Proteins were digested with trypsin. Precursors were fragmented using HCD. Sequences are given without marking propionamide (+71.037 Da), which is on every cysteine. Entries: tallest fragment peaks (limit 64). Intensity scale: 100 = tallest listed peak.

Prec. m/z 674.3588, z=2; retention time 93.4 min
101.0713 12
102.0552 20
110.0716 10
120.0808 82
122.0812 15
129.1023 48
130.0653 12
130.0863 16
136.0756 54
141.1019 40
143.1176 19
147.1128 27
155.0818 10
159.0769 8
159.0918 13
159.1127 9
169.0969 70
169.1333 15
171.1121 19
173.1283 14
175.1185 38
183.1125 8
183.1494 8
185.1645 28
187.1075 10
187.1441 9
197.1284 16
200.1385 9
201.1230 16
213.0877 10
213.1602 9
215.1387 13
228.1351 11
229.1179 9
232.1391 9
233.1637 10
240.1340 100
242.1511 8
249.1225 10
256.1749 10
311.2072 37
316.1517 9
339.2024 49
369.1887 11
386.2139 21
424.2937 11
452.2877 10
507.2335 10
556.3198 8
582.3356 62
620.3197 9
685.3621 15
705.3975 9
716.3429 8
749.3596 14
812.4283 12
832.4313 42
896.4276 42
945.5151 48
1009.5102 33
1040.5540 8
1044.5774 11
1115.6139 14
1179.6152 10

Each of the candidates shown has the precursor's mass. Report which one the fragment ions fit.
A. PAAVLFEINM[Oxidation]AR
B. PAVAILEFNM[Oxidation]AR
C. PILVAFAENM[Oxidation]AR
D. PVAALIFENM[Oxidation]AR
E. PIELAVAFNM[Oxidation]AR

PAAVLFEINM[Oxidation]AR, listed as A. Matched ions (b and y): 11 for A, 8 for B, 2 for C, 7 for D and 2 for E.

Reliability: 0.99
Interpreted peaks: 102.0552 = Imm-E, 120.0808 = Imm-F, 141.1019 = a2, 169.0969 = b2, 175.1185 = y1, 240.1340 = b3, 242.1511 = int AAV, 311.2072 = a4, 339.2024 = b4, 424.2937 = a5, 452.2877 = b5, 507.2335 = y4, 556.3198 = y5-CH4SO, 620.3197 = y5, 685.3621 = y6-CH4SO, 749.3596 = y6, 832.4313 = y7-CH4SO, 896.4276 = y7, 945.5151 = y8-CH4SO, 1009.5102 = y8, 1044.5774 = y9-CH4SO, 1115.6139 = y10-CH4SO, 1179.6152 = y10